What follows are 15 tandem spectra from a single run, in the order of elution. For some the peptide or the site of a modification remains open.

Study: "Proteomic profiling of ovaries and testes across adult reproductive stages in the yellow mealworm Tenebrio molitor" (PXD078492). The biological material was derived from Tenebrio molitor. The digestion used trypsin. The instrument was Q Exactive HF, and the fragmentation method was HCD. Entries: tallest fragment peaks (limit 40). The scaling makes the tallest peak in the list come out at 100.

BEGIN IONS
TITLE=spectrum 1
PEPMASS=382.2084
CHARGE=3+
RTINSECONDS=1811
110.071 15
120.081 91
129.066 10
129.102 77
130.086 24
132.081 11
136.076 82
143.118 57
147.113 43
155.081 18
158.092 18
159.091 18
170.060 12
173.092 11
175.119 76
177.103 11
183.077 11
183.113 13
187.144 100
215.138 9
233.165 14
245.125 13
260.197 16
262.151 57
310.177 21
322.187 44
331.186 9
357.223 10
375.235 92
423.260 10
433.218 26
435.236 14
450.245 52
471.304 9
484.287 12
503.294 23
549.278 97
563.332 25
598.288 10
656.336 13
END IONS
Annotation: none made
Peptide candidates: none found

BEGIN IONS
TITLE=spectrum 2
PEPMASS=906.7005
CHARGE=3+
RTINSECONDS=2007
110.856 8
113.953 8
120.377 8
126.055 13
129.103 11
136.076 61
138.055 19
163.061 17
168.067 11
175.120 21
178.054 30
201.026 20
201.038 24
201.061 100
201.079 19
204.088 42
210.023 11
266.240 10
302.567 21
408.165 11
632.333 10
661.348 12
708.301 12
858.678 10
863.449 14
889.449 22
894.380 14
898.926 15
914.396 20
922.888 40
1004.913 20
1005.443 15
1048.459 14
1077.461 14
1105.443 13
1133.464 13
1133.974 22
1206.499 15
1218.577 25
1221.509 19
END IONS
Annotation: none made
Peptide candidates: no confident match

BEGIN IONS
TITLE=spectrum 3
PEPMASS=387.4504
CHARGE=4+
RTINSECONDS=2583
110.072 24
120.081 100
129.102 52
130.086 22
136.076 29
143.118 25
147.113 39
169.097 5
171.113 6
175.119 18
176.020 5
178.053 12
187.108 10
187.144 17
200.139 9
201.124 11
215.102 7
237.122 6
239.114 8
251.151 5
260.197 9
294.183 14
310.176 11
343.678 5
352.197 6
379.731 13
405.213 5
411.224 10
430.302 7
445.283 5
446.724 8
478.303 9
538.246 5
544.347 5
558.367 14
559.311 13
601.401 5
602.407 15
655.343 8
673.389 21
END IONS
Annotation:
  147.11 y1 +K
  310.18 y2 +Y
  411.22 y3 +T
  655.34 y5 +PF
  446.72 b7²⁺
  129.10 y1-H2O
  130.09 y1-NH3
  239.11 TH internal
  251.15 HL internal
  352.20 THL internal
  110.07 immonium H
  120.08 immonium F
  136.08 immonium Y
Peptide candidates:
  FTHLQHQPFTYK (confidence 80%)
  other (confidence 20%)

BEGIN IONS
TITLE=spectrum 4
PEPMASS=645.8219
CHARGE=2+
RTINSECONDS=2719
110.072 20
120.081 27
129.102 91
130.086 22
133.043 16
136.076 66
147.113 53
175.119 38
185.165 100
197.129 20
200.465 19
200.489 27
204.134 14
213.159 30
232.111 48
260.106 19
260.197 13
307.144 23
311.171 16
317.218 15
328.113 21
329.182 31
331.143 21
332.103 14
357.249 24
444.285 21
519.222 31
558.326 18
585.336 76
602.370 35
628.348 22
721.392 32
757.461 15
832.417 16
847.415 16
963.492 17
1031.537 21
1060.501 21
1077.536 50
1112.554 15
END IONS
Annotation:
  147.11 y1 +K
  204.13 y2 +G
  847.42 y8
  1031.54 y10 +AL
  260.11 b2 +C[Carbamidomethyl]V
  331.14 b3 +A
  129.10 y1-H2O
  130.09 y1-NH3
  133.04 a1
  232.11 a2
Peptide candidates:
  C[Carbamidomethyl]VALAEENVTGK (confidence 85%)
  other (confidence 15%)
Likely also present: LVNNQYNSPLK, charge 2, m/z 645.35; its peaks: b2 213.16, y2 260.20, y3 357.25, y4 444.29, y5 558.33, y6 721.39, y8 963.49, y9 1077.54

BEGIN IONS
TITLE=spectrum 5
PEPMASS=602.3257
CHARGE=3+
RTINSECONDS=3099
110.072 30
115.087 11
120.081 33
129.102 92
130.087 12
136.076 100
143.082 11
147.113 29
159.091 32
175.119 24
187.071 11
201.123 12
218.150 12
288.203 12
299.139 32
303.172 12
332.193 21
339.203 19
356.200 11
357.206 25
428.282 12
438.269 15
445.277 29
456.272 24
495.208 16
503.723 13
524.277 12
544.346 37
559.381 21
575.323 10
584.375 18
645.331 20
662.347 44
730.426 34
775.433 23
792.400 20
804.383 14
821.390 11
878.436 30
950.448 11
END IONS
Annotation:
  147.11 y1 +K
  218.15 y2 +A
  332.19 y3 +N
  445.28 y4 +I
  544.35 y5 +V
  730.43 y6 +W
  129.10 y1-H2O
  130.09 y1-NH3
  201.12 y2-NH3
  357.21 y6-NH3²⁺
  136.08 immonium Y
  159.09 immonium W
Peptide candidates:
  VKKPSGEEGYWVINAK (confidence 90%)

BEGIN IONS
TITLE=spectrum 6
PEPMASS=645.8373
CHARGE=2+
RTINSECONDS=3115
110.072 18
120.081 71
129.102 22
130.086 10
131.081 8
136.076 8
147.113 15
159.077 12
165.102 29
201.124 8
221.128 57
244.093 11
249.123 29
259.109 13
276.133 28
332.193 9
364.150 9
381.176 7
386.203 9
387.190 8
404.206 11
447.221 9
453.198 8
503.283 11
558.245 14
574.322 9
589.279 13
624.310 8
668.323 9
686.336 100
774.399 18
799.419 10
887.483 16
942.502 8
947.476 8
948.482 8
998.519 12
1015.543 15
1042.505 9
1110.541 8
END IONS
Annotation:
  147.11 y1 +K
  503.28 y4 +VQE
  574.32 y5 +A
  774.40 y7 +EA
  887.48 y8 +L
  1015.54 y9 +Q
  276.13 b2 +FQ
  129.10 y1-H2O
  130.09 y1-NH3
  386.20 y3-H2O
  387.19 y3-NH3
  998.52 y9-NH3
  259.11 b2-NH3
  120.08 immonium F
Peptide candidates:
  FQQLEAAVQEK (confidence 99%)
Likely also present: TFDQLPPEESK, charge 2, m/z 645.81; its peaks: b2 249.12, b3 364.15, y5 589.28, y6 686.34, y7 799.42, y9 1042.51

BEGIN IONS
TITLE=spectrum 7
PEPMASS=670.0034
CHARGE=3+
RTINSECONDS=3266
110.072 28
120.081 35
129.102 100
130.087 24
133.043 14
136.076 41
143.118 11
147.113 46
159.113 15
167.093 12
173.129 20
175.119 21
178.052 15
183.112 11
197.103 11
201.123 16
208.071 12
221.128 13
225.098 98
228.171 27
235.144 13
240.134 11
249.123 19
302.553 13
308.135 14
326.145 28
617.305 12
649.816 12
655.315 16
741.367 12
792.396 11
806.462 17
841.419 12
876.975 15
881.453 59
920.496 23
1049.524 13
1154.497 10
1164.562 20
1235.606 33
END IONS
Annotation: none made
Peptide candidates: no confident match

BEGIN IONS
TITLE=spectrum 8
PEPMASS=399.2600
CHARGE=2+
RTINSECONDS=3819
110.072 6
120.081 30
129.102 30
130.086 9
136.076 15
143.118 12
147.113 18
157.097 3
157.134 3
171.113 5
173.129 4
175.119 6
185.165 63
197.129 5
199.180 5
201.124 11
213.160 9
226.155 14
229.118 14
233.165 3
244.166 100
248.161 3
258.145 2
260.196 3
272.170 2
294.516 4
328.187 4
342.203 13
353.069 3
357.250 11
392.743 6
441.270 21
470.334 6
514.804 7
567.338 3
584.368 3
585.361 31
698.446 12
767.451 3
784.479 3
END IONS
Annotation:
  147.11 y1 +K
  244.17 y2 +P
  357.25 y3 +L
  470.33 y4 +I
  585.36 y5 +D
  698.45 y6 +I
  213.16 b2 +VI
  328.19 b3 +D
  441.27 b4 +I
  129.10 y1-H2O
  130.09 y1-NH3
  226.16 y2-H2O
  185.17 a2
  201.12 ID-CO internal
  229.12 ID internal
  342.20 IDI internal
Peptide candidates:
  VIDILPK (confidence 95%)

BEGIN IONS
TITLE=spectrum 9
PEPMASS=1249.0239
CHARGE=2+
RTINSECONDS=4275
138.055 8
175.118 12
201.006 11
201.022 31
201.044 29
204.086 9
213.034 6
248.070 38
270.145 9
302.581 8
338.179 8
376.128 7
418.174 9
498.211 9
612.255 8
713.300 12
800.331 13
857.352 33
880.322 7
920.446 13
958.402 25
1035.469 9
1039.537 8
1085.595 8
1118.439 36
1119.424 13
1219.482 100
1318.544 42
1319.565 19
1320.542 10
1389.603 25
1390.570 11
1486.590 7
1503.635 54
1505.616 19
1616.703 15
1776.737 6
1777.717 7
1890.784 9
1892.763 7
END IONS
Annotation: none made
Peptide candidates: not identified

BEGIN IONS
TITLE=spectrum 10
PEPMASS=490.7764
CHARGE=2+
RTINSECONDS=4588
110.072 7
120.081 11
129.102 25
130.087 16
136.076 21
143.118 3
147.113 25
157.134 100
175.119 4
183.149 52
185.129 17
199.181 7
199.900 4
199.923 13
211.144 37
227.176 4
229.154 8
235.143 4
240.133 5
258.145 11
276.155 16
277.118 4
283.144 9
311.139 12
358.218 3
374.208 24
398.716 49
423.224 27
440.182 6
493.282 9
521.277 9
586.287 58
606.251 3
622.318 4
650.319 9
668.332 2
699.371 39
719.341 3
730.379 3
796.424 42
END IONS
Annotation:
  147.11 y1 +K
  276.16 y2 +E
  423.22 y3 +F
  586.29 y4 +Y
  699.37 y5 +L
  796.42 y6 +P
  398.72 y6²⁺
  185.13 b2 +AI
  129.10 y1-H2O
  130.09 y1-NH3
  258.15 y2-H2O
  157.13 a2
  183.15 IP-CO internal
  211.14 IP internal
  277.12 FE internal
  283.14 YF-CO internal
  311.14 YF internal
  374.21 PLY internal
  440.18 YFE internal
  521.28 PLYF internal
  650.32 PLYFE internal
  120.08 immonium F
  136.08 immonium Y
Peptide candidates:
  AIPLYFEK (confidence 98%)

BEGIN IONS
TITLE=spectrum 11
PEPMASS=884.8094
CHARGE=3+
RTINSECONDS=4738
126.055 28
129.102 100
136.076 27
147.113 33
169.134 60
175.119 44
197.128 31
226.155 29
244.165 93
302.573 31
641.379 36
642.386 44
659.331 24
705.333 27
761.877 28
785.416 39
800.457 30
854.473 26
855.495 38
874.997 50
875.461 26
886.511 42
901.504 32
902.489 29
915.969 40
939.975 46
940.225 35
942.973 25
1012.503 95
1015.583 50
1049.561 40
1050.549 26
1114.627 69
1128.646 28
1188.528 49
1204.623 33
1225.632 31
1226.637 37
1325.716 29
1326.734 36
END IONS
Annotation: none made
Peptide candidates: no peptide assigned

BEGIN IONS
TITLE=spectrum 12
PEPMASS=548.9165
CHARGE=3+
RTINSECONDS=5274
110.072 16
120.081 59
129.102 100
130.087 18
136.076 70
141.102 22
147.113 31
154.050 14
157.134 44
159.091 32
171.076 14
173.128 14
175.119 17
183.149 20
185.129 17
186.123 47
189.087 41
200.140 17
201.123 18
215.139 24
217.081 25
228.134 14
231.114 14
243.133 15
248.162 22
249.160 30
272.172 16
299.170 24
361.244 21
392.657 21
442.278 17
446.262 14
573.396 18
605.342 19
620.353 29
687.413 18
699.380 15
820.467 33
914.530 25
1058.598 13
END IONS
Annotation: none made
Peptide candidates: no reliable match

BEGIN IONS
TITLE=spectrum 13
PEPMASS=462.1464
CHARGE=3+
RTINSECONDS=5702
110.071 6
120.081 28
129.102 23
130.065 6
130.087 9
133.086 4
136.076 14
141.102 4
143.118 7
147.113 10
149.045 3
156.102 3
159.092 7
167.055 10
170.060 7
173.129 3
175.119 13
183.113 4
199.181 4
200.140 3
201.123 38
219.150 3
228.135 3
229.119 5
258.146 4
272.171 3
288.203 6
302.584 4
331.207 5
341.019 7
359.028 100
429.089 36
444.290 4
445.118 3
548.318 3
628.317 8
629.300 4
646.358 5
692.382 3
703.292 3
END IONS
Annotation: none made
Peptide candidates: none found

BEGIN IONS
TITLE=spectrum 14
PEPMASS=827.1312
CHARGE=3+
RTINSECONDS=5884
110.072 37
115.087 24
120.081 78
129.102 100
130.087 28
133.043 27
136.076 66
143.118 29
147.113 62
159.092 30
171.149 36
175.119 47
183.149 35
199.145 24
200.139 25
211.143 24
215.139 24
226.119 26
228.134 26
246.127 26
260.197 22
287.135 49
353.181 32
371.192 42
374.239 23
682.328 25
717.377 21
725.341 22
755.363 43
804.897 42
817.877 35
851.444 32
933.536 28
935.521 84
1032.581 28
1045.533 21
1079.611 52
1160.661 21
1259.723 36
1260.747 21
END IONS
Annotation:
  147.11 y1 +K
  933.54 y8
  1032.58 y9 +V
  1160.66 y10 +Q
  1259.72 y11 +V
  935.52 y18²⁺
  129.10 y1-H2O
  130.09 y1-NH3
  143.12 a2
  226.12 GAP internal
  287.14 GTGA internal
Peptide candidates:
  IGTGAPIPTGANAVVQVEDTTVLKK (confidence 90%)

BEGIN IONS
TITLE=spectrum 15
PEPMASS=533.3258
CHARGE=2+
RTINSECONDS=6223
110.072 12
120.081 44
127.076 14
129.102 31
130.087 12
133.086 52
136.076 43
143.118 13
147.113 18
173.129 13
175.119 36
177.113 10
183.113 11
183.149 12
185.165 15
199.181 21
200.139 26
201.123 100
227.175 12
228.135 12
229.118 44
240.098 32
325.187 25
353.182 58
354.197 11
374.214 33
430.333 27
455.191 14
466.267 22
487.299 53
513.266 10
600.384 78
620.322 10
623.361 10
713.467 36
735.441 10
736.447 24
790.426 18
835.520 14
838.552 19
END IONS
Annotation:
  147.11 y1 +K
  600.38 y5
  713.47 y6 +I
  353.18 b4
  466.27 b5 +I
  129.10 y1-H2O
  130.09 y1-NH3
  325.19 a4
Peptide candidates:
  APPSIPRLSK (confidence 30%)
  other (confidence 70%)